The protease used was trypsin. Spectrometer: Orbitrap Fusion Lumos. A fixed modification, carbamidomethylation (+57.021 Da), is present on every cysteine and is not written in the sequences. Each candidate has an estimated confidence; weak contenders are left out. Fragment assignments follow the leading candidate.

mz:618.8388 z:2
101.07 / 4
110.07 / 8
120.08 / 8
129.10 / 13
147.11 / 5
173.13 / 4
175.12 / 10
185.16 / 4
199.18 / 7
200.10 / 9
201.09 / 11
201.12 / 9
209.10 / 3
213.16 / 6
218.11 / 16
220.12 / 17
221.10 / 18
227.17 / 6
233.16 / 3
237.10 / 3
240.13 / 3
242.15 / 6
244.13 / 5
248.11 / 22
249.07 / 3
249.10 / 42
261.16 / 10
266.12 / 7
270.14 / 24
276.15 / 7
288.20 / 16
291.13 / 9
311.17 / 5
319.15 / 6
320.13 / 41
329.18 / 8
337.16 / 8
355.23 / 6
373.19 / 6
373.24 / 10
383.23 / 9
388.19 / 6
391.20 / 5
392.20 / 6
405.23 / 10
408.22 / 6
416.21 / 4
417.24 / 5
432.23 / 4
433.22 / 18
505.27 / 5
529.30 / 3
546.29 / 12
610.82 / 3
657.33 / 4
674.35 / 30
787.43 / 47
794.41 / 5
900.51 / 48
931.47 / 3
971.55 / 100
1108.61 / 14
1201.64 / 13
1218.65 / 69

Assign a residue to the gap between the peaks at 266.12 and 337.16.
Gap of 71.04 observed, consistent with residue mass 71.04 for alanine (A).

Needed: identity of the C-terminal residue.
The residue is arginine (R).

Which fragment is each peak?
175.12: y1 +R | 288.20: y2 +L | 417.24: y3 +E | 546.29: y4 +E | 674.35: y5 +Q | 787.43: y6 +L | 900.51: y7 +L | 971.55: y8 +A | 1108.61: y9 +H | 266.12: b2 +QH | 337.16: b3 +A | 657.33: y5-NH3 | 248.11: b2-H2O | 249.10: b2-NH3 | 320.13: b3-NH3 | 432.23: b4-H2O | 433.22: b4-NH3 | 931.47: b8-H2O | 101.07: a1 | 199.18: internal LL-CO | 209.10: internal HA | 227.17: internal LL | 242.15: internal LQ | 355.23: internal LLQ | 110.07: H immonium

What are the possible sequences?
QHALLQEELR, probability 0.99